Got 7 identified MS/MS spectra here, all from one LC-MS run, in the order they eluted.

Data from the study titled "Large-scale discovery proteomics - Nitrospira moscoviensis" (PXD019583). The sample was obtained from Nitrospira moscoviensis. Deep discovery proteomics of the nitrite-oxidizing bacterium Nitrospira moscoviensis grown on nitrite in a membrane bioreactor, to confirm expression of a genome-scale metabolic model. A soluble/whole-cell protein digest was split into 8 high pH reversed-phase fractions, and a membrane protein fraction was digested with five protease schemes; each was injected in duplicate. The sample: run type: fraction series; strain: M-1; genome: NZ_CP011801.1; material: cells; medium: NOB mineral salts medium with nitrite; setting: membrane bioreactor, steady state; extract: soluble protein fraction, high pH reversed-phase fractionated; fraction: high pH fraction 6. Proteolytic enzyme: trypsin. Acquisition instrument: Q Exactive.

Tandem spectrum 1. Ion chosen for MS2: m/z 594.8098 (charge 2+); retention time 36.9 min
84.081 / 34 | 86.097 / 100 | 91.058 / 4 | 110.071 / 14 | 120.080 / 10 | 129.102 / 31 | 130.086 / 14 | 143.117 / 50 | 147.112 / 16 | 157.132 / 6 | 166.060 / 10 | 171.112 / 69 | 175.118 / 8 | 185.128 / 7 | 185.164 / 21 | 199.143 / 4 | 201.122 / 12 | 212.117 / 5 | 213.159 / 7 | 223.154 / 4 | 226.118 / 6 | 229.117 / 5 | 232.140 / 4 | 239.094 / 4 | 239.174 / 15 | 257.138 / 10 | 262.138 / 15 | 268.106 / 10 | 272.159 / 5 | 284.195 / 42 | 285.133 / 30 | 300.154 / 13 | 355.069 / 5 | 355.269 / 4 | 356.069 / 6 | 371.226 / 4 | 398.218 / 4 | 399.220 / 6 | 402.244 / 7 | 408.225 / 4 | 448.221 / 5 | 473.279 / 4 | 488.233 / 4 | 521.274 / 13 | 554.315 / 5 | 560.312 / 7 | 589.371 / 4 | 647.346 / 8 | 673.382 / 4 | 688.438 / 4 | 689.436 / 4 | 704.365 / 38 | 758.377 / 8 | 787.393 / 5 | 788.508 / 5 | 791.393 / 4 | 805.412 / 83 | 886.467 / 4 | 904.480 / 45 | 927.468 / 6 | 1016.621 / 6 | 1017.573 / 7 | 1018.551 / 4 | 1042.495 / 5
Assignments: 147.11 y1 +K | 262.14 y2 +D | 488.23 y4 +PE | 791.39 y6 +RF | 904.48 y7 +I | 521.27 y8²⁺ +H | 285.13 b2 +FH | 398.22 b3 +I | 554.32 b4 +R | 927.47 b7 +FPE | 1042.50 b8 +D | 129.10 y1-H2O | 130.09 y1-NH3 | 886.47 y7-H2O | 257.14 a2 | 84.08 Imm-K-NH3 | 86.10 Imm-L/I | 110.07 Imm-H | 120.08 Imm-F
ID: FHIRFPEDK (prob. 99%)
Mods: none | Error: -3.1 ppm | From protein: NIL domain-containing protein (NITMOv2_2401, A0A0K2GCX8) | Location: 6-14 | Protein's organism: Nitrospira moscoviensis
Probable co-eluting peptide: VAIVTGSSAGIGR [z=2] - 171.11 b2 | 175.12 y1 | 232.14 y2 | 284.20 b3 | 402.24 y4 | 473.28 y5 | 560.31 y6 | 647.35 y7 | 704.37 y8 | 805.41 y9

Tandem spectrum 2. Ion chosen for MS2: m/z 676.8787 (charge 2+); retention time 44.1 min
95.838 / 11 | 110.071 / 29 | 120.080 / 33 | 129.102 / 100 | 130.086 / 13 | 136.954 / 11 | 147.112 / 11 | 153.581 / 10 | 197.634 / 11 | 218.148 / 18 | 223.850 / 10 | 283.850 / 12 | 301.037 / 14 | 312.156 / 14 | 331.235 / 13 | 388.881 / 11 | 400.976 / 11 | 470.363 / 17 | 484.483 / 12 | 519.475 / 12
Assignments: 147.11 y1 +K | 218.15 y2 +A | 331.24 y3 +I | 129.10 y1-H2O | 130.09 y1-NH3 | 120.08 Imm-F
ID: KFAAVTQEFIAK (prob. 90%)
Mods: none | Error: -5.3 ppm | From protein: Multidrug efflux system protein (NITMOv2_0025, A0A0K2G6J6) | Location: 691-702 | Protein's organism: Nitrospira moscoviensis

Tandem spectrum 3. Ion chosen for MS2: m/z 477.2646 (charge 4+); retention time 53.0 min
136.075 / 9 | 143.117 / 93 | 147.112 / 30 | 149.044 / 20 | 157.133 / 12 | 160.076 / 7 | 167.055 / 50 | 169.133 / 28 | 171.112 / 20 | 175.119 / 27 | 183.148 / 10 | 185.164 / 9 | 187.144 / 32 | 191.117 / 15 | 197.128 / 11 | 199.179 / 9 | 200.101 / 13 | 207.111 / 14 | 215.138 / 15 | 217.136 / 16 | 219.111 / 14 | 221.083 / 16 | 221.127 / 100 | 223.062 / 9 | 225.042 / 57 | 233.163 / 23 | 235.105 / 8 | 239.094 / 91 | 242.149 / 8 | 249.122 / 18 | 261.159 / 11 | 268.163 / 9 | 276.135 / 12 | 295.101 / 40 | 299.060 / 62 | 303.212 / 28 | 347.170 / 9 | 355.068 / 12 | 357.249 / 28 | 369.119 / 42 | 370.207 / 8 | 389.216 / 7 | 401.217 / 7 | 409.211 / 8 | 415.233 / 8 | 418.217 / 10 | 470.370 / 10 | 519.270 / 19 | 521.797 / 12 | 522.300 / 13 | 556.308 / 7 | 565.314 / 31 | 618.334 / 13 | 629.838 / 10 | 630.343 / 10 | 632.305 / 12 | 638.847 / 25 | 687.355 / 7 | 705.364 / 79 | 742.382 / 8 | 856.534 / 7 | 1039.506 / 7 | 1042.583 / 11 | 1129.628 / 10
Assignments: 147.11 y1 +K | 357.25 y3 +PI | 856.53 y7 | 1042.58 y9 +GE | 521.80 y9²⁺ | 1129.63 y10 +S | 565.31 y10²⁺ | 638.85 y11²⁺ +F | 171.11 b2 +GI | 242.15 b3 +A | 370.21 b5 +GA | 556.31 y10-H2O²⁺ | 629.84 y11-H2O²⁺ | 143.12 a2 | 200.10 int. AGA | 276.14 int. GAF | 347.17 int. AGAF | 389.22 int. GAFL | 522.30 y9²⁺ M+1 | 630.34 y11-H2O²⁺ M+1
ID: GIAGAFLFSGEDQKKPIK (prob. 99%)
Mods: none | Error: -3.5 ppm | From protein: Putative ABC-type transport system, ATPase component (NITMOv2_4056, A0A0K2GHL6) | Location: 378-395 | Protein's organism: Nitrospira moscoviensis

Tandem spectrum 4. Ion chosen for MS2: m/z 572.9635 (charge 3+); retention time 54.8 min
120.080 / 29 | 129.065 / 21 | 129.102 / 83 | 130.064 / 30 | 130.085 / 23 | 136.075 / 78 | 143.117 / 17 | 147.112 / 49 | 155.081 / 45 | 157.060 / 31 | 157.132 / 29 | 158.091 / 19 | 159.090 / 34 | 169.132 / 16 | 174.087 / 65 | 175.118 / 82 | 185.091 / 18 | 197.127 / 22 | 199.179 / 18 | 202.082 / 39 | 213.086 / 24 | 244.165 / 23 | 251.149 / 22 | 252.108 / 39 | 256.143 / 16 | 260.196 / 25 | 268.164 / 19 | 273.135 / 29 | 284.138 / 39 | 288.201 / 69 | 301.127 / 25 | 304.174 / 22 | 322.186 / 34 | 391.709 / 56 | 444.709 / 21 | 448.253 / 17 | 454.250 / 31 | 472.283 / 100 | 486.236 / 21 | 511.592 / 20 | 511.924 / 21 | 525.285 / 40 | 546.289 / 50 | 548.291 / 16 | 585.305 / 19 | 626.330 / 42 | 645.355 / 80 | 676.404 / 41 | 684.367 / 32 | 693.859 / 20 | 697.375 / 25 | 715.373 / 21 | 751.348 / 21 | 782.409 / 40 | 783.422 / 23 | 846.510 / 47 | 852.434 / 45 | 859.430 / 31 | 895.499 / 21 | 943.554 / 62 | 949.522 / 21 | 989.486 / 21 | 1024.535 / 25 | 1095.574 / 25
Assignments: 175.12 y1 +R | 288.20 y2 +L | 546.29 y4 +EE | 645.36 y5 +V | 782.41 y6 +H | 391.71 y6²⁺ | 895.50 y7 +L | 448.25 y7²⁺ | 1024.54 y8 +E | 1095.57 y9 +A | 548.29 y9²⁺ | 511.59 y12³⁺ +HNW | 322.19 b3 +ALH | 158.09 y1-NH3 | 304.17 b3-H2O | 157.13 a2 | 159.09 Imm-W | 511.92 y12³⁺ M+1
ID: ALHNWAELHVEELR (prob. 99%)
Mods: none | Error: -3.3 ppm | From protein: Putative HTH-type transcriptional regulator YtfH (NITMOv2_1944, A0A0K2GBN6) | Location: 81-94 | Protein's organism: Nitrospira moscoviensis
Probable co-eluting peptide: TPDRLFEYATAAAHR [z=3] - 454.25 y4 | 525.29 y5 | 626.33 y6 | 697.38 y7 | 859.43 b7

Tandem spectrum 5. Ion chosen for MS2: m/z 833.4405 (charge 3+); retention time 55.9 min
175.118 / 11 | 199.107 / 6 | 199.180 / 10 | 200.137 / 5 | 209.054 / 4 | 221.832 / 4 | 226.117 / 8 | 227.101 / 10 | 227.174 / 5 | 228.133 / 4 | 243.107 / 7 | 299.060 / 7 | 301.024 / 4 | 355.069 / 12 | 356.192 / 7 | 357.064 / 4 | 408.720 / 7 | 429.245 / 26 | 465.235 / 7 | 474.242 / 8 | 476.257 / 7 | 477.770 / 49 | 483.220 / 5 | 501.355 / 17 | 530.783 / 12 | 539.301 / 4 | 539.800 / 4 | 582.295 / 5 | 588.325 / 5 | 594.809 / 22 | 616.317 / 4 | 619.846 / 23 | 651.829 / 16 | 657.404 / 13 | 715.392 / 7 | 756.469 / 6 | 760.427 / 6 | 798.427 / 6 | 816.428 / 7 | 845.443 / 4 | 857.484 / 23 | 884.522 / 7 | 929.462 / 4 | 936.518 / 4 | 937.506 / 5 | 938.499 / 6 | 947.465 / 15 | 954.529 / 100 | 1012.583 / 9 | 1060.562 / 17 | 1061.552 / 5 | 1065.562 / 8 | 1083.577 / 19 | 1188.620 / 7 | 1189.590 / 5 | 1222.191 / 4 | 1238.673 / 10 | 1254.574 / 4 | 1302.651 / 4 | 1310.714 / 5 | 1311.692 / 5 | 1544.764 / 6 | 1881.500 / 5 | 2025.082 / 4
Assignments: 175.12 y1 +R | 501.36 y4 +KVV | 760.43 y7 +GSD | 857.48 y8 +P | 429.25 y8²⁺ | 954.53 y9 +P | 477.77 y9²⁺ | 1083.58 y10 +E | 1310.71 y12 +NI | 227.17 b2 +LL | 616.32 b5 +HDH | 715.39 b6 +V | 816.43 b7 +T | 408.72 b7²⁺ | 947.47 b8 +M | 474.24 b8²⁺ | 1060.56 b9 +L | 530.78 b9²⁺ | 1188.62 b10 +Q | 594.81 b10²⁺ | 1302.65 b11 +N | 651.83 b11²⁺ | 1544.76 b13 +IE | 936.52 y9-H2O | 937.51 y9-NH3 | 1065.56 y10-H2O | 798.43 b7-H2O | 929.46 b8-H2O | 465.24 b8-H2O²⁺ | 199.18 a2 | 588.33 a5 | 199.11 int. EP-CO | 200.14 int. NI-CO | 227.10 int. EP | 228.13 int. NI | 243.11 int. QN | 356.19 int. LQN
ID: LLHDHVTMLQNIEPPGSDKVVR (prob. 99%)
Mods: none | Error: -4.6 ppm | From protein: Uncharacterized protein (NITMOv2_0683, A0A0K2G8D9) | Location: 22-43 | Protein's organism: Nitrospira moscoviensis

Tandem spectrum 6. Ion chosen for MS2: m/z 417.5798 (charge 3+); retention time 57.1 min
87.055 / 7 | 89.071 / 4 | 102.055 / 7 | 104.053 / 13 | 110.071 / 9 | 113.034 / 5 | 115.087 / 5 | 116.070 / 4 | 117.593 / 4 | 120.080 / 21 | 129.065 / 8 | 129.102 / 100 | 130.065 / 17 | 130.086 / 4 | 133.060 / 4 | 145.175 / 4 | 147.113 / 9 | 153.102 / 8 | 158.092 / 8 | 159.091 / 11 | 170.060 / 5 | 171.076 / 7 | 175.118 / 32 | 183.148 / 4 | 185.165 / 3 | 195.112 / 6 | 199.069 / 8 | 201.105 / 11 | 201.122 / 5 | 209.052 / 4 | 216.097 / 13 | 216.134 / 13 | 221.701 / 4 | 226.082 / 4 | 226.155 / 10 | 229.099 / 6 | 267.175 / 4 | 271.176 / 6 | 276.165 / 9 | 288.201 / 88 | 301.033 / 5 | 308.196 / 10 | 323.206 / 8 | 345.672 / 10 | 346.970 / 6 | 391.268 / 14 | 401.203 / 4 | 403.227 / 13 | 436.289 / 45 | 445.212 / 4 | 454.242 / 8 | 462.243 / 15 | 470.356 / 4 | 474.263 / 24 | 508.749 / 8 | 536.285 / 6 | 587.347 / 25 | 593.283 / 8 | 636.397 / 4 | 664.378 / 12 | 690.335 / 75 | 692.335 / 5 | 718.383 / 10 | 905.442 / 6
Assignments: 175.12 y1 +R | 288.20 y2 +L | 403.23 y3 +D | 474.26 y4 +A | 587.35 y5 +L | 718.38 y6 +M | 226.16 b2 +KP | 323.21 b3 +P | 436.29 b4 +I | 267.18 b5²⁺ +P | 664.38 b6 +M | 158.09 y1-NH3 | 271.18 y2-NH3 | 153.10 b3-H2O²⁺ | 308.20 int. PPI | 536.29 int. PPIPM | 104.05 Imm-M
ID: KPPIPMLADLR (prob. 99%)
Mods: none | Error: -3.3 ppm | From protein: Replicative DNA helicase (dnaC, A0A0K2GGT0) | Location: 391-401 | Protein's organism: Nitrospira moscoviensis

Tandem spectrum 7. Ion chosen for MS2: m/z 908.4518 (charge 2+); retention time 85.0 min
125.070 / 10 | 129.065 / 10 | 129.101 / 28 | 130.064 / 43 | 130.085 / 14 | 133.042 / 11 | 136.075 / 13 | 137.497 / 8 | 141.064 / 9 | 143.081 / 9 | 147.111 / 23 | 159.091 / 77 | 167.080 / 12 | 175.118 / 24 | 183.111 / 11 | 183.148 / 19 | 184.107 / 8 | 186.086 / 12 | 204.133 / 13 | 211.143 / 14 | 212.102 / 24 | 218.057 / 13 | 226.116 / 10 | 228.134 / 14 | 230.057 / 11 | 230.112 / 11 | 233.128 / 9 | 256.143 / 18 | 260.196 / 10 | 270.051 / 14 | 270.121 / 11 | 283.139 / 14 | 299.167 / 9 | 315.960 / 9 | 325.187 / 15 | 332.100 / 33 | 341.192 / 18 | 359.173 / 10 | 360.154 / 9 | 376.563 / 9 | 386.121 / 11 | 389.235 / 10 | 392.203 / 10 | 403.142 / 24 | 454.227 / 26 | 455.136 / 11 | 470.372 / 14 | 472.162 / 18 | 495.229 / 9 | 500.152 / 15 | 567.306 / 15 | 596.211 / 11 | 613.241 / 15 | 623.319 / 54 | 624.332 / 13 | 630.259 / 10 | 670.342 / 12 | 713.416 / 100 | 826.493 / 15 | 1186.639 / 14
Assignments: 147.11 y1 +K | 260.20 y2 +L | 389.24 y3 +E | 713.42 y6 +PNL | 826.49 y7 +I | 1186.64 y10 +C[+57.0215]SI | 218.06 b2 +C[+57.0215]G | 332.10 b3 +N | 403.14 b4 +A | 630.26 b6 +NL | 129.10 y1-H2O | 130.09 y1-NH3 | 500.15 b5-NH3 | 613.24 b6-NH3 | 133.04 a1 | 299.17 int. ANL | 454.23 int. PNLE | 567.31 int. PNLEL
ID: C[+57.0215]GNANLC[+57.0215]SIIPNLELK (prob. 99%)
Mods: carbamidomethylation on C1 and carbamidomethylation on C7 | Error: -7.1 ppm | From protein: Citramalate synthase (NITMOv2_4464, A0A0K2GIQ1) | Location: 239-254 | Protein's organism: Nitrospira moscoviensis